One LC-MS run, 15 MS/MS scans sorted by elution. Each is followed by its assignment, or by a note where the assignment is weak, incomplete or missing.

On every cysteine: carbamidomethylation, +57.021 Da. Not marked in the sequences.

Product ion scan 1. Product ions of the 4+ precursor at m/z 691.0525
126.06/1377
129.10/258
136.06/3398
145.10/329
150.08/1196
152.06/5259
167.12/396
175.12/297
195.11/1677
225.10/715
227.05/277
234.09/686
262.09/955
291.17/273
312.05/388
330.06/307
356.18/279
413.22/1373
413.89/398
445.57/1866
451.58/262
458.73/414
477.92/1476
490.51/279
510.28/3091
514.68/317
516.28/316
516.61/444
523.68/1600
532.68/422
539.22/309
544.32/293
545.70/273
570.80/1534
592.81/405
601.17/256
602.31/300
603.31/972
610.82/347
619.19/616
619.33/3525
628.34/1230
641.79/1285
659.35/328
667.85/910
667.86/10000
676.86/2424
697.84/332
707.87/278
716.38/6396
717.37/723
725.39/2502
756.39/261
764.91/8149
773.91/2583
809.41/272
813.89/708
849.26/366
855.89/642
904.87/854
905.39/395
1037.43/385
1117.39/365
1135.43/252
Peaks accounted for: y1 = 175.12, y14++ = 813.89, b2 = 225.10, b8 = 849.26, b10++ = 532.68, y10-H3PO4++ = 570.80, y11-H3PO4++ = 619.33, y12-H3PO4++ = 667.86, y13-H3PO4++ = 716.38, y14-H3PO4++ = 764.91, b6-H3PO4 = 539.22, b6-H2O = 619.19, b10-H2O++ = 523.68, b11-H3PO4 = 1037.43, b11-H2O = 1117.39, int(PP-CO) = 167.12, int(PP) = 195.11
Top hit: SHS[Phospho]GTSPDNTAPPPPPPRPQPSHS[Phospho]R (long shot) or SHSGTS[Phospho]PDNTAPPPPPPRPQPSHS[Phospho]R (long shot) or SHS[Phospho]GTSPDNTAPPPPPPRPQPS[Phospho]HSR (long shot) or SHSGTS[Phospho]PDNTAPPPPPPRPQPS[Phospho]HSR (long shot)
The site of the modification is ambiguous.
Observed mass: 2760.181 Da

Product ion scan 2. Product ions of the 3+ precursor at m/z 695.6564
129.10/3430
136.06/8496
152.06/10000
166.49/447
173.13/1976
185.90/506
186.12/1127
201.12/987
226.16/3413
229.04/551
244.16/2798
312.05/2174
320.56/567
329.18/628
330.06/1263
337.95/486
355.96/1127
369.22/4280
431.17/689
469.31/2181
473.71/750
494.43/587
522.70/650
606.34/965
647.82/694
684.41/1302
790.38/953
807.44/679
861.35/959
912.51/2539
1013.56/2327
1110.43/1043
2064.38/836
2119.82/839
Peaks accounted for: y2 = 244.16, y4 = 469.31, y6 = 684.41, y8 = 912.51, y9 = 1013.56, b2 = 186.12, y1-H2O = 129.10, y2-H2O = 226.16, b8-H3PO4 = 861.35, b8-H3PO4++ = 431.17, int(INT) = 329.18
Top hit: GKS[Phospho]ESQM[Oxidation]DITDINTPKPK (toss-up) or GKSES[Phospho]QM[Oxidation]DITDINTPKPK (long shot)
The site of the modification is ambiguous.
Observed mass: 2083.947 Da

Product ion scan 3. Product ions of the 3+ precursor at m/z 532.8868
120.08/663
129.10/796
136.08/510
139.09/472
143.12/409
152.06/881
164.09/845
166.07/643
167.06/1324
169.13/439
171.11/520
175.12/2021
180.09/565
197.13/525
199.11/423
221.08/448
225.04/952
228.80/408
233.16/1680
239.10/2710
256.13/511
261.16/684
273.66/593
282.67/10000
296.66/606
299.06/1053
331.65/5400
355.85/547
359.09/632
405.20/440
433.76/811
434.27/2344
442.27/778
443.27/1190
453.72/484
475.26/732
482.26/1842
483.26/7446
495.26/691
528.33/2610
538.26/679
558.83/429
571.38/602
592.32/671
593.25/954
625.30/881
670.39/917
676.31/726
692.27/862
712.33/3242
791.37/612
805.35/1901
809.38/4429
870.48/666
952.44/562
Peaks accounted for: y1 = 175.12, y4 = 538.26, y5 = 625.30, y6 = 712.33, y7 = 809.38, y7++ = 405.20, y8++ = 453.72, y7-H2O = 791.37, b5-H3PO4 = 593.25, immonium Y = 136.08
Top hit: RSS[Phospho]LS[Phospho]PPSSAYER (toss-up) or RS[Phospho]SLS[Phospho]PPSSAYER (toss-up)
The site of the modification is ambiguous.
Observed mass: 1595.639 Da

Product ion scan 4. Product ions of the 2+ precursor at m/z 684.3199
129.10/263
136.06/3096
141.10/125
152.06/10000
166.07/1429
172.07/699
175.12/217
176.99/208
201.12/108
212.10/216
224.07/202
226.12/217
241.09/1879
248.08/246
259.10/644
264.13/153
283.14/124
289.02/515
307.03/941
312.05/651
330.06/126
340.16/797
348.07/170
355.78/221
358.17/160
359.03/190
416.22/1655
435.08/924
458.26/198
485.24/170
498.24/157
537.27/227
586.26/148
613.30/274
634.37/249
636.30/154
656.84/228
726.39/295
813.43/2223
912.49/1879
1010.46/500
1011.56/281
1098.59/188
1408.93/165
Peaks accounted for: y1 = 175.12, y4 = 416.22, y9 = 1010.46, b2 = 172.07, b3 = 259.10, b4 = 358.17, y5-H3PO4 = 485.24, y6-H3PO4 = 613.30, y7-H3PO4 = 726.39, y8-H3PO4 = 813.43, y9-H3PO4 = 912.49, y10-H3PO4 = 1011.56, y11-H3PO4 = 1098.59, b3-H2O = 241.09, b4-H2O = 340.16
Top hit: NGSVVSLQS[Phospho]PGSR (near certain)
Observed mass: 1366.625 Da

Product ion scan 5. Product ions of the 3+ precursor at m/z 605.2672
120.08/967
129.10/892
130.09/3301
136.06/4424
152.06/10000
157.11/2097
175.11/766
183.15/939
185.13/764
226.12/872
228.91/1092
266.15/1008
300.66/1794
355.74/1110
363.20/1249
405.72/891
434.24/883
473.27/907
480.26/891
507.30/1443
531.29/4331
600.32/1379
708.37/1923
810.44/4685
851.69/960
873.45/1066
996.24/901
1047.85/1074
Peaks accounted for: y3 = 363.20, y4 = 434.24, y5 = 531.29, y5++ = 266.15, y6-H3PO4 = 600.32, y6-H3PO4++ = 300.66, y8-H3PO4 = 810.44, y8-H3PO4++ = 405.72, a2 = 175.11
Top hit: TTS[Phospho]QAHSLPLS[Phospho]PASTR (long shot) or T[Phospho]TSQAHSLPLS[Phospho]PASTR (long shot) or TT[Phospho]SQAHSLPLS[Phospho]PASTR (long shot) or TTSQAHS[Phospho]LPLS[Phospho]PASTR (long shot)
The site of the modification is ambiguous.
Observed mass: 1812.780 Da

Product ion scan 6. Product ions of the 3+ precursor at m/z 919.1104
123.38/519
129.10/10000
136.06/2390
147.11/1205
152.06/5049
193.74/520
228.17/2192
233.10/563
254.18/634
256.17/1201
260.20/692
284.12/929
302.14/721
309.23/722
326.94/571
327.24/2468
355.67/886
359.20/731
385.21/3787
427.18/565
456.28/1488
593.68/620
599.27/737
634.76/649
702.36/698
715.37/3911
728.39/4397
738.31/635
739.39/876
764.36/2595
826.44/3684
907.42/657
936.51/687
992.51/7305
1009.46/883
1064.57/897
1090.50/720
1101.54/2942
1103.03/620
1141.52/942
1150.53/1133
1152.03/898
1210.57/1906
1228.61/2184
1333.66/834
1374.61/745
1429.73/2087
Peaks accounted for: y1 = 147.11, y2 = 260.20, y6 = 728.39, y13++ = 764.36, y21++ = 1150.53, b2 = 228.17, b3 = 327.24, b4 = 456.28, b7 = 739.39, b8 = 826.44, b12 = 1228.61, y1-H2O = 129.10, y13-H3PO4 = 1429.73, y13-H3PO4++ = 715.37, y16-NH3++ = 907.42, y21-H3PO4++ = 1101.54, y21-H2O++ = 1141.52, b3-H2O = 309.23, b12-H2O = 1210.57, int(PAD) = 284.12, int(DSV) = 302.14, int(PADSVE) = 599.27
Top hit: VKVEPADSVESSPPSITHS[Phospho]PQNELK (likely) or VKVEPADSVESSPPSIT[Phospho]HSPQNELK (long shot) or VKVEPADSVESSPPS[Phospho]ITHSPQNELK (long shot)
The site of the modification is ambiguous.
Observed mass: 2754.309 Da

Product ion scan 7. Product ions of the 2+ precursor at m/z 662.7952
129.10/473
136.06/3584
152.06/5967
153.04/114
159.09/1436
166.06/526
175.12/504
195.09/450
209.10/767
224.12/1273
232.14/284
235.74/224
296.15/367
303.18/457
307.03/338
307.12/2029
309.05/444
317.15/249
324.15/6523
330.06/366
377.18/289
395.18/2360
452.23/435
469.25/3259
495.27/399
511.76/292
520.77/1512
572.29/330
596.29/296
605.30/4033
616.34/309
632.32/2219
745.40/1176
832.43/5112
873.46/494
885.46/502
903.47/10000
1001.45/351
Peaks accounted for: y1 = 175.12, y2 = 232.14, y9 = 1001.45, b2 = 324.15, b3 = 395.18, y5-H3PO4 = 469.25, y6-H3PO4 = 632.32, y7-H3PO4 = 745.40, y8-H3PO4 = 832.43, y9-H3PO4 = 903.47, y10-H3PO4++ = 520.77, b3-H2O = 377.18, a2 = 296.15, int(HA) = 209.10, immonium W = 159.09
Top hit: WHASLYPAS[Phospho]GR (near certain)
Observed mass: 1323.576 Da

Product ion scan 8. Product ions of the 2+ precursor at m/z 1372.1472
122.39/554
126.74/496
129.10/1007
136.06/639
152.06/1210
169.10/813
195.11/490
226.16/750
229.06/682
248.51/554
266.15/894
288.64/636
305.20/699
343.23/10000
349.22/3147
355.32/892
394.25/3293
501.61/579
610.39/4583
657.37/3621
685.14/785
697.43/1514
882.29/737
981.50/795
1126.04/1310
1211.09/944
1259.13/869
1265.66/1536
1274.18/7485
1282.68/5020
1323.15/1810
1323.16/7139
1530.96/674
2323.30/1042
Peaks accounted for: y3 = 343.23, y6 = 610.39, y7 = 697.43, y12 = 1282.68, b2 = 226.16, b4 = 394.25, y1-H2O = 129.10, y12-NH3 = 1265.66, y24-H3PO4++ = 1259.13, b3-H2O = 305.20, b7-H3PO4 = 657.37, precursor-H3PO4++ = 1323.16, int(PA) = 169.10, int(PP) = 195.11, int(PPA) = 266.15
Top hit: KPPAPPS[Phospho]PVQSQS[Phospho]PSTNWSPAVPVK (likely) or KPPAPPS[Phospho]PVQS[Phospho]QSPSTNWSPAVPVK (long shot)
The site of the modification is ambiguous.
Observed mass: 2742.280 Da

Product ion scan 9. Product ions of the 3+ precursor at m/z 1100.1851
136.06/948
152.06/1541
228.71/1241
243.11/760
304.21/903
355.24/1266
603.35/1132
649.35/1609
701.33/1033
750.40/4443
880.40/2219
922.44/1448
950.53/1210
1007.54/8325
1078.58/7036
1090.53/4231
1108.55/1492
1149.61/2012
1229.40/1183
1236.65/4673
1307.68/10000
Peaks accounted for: y6 = 649.35, y7 = 750.40, y10 = 1007.54, y11 = 1078.58, y12 = 1149.61, y13 = 1236.65, y14 = 1307.68, b2 = 243.11, b8 = 922.44, b10 = 1108.55, b10-H2O = 1090.53
Top hit: NQENVSHLSVSSAS[Phospho]PTSSVASAAGSITSSSLQK (toss-up) or NQENVSHLSVSSASPTS[Phospho]SVASAAGSITSSSLQK (long shot) or NQENVSHLSVSS[Phospho]ASPTSSVASAAGSITSSSLQK (long shot) or NQENVSHLSVSSASPT[Phospho]SSVASAAGSITSSSLQK (long shot)
The site of the modification is ambiguous.
Observed mass: 3297.533 Da

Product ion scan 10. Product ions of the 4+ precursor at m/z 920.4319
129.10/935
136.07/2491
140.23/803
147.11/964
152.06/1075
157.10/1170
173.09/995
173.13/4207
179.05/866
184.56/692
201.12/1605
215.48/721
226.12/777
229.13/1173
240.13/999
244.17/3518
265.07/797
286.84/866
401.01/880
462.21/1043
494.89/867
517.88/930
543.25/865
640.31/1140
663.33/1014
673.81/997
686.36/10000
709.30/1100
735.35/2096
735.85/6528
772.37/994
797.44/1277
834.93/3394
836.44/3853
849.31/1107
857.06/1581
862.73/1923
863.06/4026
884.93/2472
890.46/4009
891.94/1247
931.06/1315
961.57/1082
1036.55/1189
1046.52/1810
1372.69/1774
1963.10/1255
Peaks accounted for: y1 = 147.11, y2 = 244.17, y11 = 1372.69, b2++ = 129.10, b12++ = 735.85, b14++ = 834.93
Top hit: KKSFSTCSFHM[Oxidation]IVVTMYY[Phospho]GPFIFTYM[Oxidation]RPK (long shot) or KKSFSTCSFHM[Oxidation]IVVTMY[Phospho]YGPFIFTYM[Oxidation]RPK (long shot) or KKSFSTCSFHM[Oxidation]IVVT[Phospho]MYYGPFIFTYM[Oxidation]RPK (long shot)
The site of the modification is ambiguous.
Observed mass: 3677.698 Da

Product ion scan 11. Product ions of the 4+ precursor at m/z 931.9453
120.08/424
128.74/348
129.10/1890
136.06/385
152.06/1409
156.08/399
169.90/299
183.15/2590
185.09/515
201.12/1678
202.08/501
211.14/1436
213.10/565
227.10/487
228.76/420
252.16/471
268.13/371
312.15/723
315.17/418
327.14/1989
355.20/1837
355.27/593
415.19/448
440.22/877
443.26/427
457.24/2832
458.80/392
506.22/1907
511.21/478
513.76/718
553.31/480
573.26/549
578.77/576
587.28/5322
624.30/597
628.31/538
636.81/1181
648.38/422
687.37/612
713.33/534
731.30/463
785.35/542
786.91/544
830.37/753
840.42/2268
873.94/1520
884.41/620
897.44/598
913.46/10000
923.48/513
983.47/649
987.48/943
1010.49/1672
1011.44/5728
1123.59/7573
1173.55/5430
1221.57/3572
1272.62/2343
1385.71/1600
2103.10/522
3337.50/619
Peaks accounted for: y6 = 785.35, y8 = 1011.44, y8++ = 506.22, y10 = 1221.57, b4 = 315.17, b5 = 443.26, b10 = 840.42, b11 = 987.48, b13 = 1173.55, b13++ = 587.28, b14 = 1272.62, b14++ = 636.81, b15 = 1385.71, y2-H3PO4 = 201.12, y6-H3PO4 = 687.37, y8-H3PO4 = 913.46, y8-H3PO4++ = 457.24, y10-H3PO4 = 1123.59, b12-H2O++ = 513.76, b13-NH3++ = 578.77, b14-NH3++ = 628.31, a2 = 129.10, int(PL-CO) = 183.15, int(NS) = 202.08, int(PL) = 211.14, int(EP) = 227.10, int(PEK) = 355.20, immonium F = 120.08
Top hit: VGGTKPAGGDFGEVLNSAANASATTTEPLPEKTQES[Phospho]L (likely) or VGGTKPAGGDFGEVLNSAANASATTTEPLPEKT[Phospho]QESL (long shot)
The site of the modification is ambiguous.
Observed mass: 3723.752 Da

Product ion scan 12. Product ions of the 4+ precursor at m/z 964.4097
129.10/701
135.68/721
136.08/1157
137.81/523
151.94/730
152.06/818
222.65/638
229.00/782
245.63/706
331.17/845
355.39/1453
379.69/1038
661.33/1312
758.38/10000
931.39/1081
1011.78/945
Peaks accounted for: y5 = 661.33, y5++ = 331.17, y6 = 758.38, y6++ = 379.69, b10 = 931.39, immonium Y = 136.08
Top hit: GQPGNAYDGAGQPS[Phospho]AAYLSMSQGAVANANST[Phospho]PPPYER (long shot) or GQPGNAYDGAGQPSAAYLS[Phospho]MSQGAVANANST[Phospho]PPPYER (long shot) or GQPGNAYDGAGQPSAAYLSMS[Phospho]QGAVANANST[Phospho]PPPYER (long shot) or GQPGNAYDGAGQPS[Phospho]AAYLSMSQGAVANANS[Phospho]TPPPYER (long shot)
The site of the modification is ambiguous.
Observed mass: 3853.610 Da

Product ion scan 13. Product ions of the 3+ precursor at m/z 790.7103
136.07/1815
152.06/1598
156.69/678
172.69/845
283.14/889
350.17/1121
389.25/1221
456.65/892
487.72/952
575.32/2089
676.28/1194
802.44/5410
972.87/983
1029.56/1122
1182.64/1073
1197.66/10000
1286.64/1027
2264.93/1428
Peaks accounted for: y3 = 389.25, y5 = 575.32, y7 = 802.44, y9 = 1029.56, y11 = 1197.66, b6-H3PO4 = 676.28, b9-H3PO4++ = 487.72, int(PAN) = 283.14
Top hit: TRT[Phospho]PAS[Phospho]INATPANINLADLTR (toss-up) or T[Phospho]RT[Phospho]PASINATPANINLADLTR (long shot) or T[Phospho]RTPAS[Phospho]INATPANINLADLTR (long shot) or TRT[Phospho]PASINAT[Phospho]PANINLADLTR (long shot)
The site of the modification is ambiguous.
Observed mass: 2369.109 Da

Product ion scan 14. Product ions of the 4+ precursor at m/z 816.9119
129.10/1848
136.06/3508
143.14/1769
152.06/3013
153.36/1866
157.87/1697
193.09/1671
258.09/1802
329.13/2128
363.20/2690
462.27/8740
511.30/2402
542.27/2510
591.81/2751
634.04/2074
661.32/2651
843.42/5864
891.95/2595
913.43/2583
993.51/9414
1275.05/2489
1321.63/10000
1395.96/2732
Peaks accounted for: y5 = 511.30, y10 = 993.51, y13 = 1321.63, y13++ = 661.32, y17++ = 843.42, y18++ = 891.95, b9 = 913.43, b11++ = 542.27, b12++ = 591.81, int(PC) = 258.09, int(PCA) = 329.13, int(APPP) = 363.20, int(PPPAV) = 462.27
Top hit: [Gln->pyro-Glu]-QKS[Phospho]PPAAVAVAVSAAAPPPAVPCAPAENAPAPAR (toss-up)
Observed mass: 3263.618 Da

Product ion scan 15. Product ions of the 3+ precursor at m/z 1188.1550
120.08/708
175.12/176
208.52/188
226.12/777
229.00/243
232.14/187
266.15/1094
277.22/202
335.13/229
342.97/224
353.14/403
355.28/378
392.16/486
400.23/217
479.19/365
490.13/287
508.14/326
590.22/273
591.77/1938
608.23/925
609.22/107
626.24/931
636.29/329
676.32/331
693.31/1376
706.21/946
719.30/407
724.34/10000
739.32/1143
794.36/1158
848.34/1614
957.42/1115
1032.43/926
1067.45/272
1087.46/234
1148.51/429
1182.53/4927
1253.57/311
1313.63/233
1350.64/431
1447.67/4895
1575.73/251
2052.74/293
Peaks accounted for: y1 = 175.12, y2 = 232.14, y5 = 636.29, y6 = 693.31, y7 = 794.36, y8 = 957.42, y10 = 1182.53, y10++ = 591.77, y11 = 1253.57, y12 = 1350.64, y13 = 1447.67, y13++ = 724.34, b5 = 508.14, b4-H3PO4 = 353.14, b5-H2O = 490.13, b7-H3PO4 = 626.24, b7-H2O = 706.21, b8-H3PO4 = 739.32, int(PQ) = 226.12, int(PPA) = 266.15, immonium F = 120.08
Top hit: [Gln->pyro-Glu]-QAS[Phospho]TGSELCSPSPGSGSFGEEPPAPQYTGPFCGR (likely) or [Gln->pyro-Glu]-QAST[Phospho]GSELCSPSPGSGSFGEEPPAPQYTGPFCGR (long shot)
The site of the modification is ambiguous.
Observed mass: 3561.443 Da

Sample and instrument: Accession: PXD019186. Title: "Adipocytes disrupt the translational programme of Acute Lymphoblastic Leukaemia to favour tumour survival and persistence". Sample source (organism): Homo sapiens. The study asks how bone marrow adipocytes change the signalling of acute lymphoblastic leukaemia cells. Nalm-6 cells were co-cultured with 3T3-L1 adipocytes or pre-adipocytes for 24 or 72 h, then profiled by label-free phosphoproteomics. There were two biological replicates per condition, each injected twice. Conditions of this sample: strain: Nalm-6; material: leukaemia cells isolated from co-culture; health: acute lymphoblastic leukaemia; medium: RPMI 1640 with 10% FBS; extract: phosphopeptides (TiO2 enrichment). The peptides come from proteins digested with trypsin. Data were collected on Q Exactive.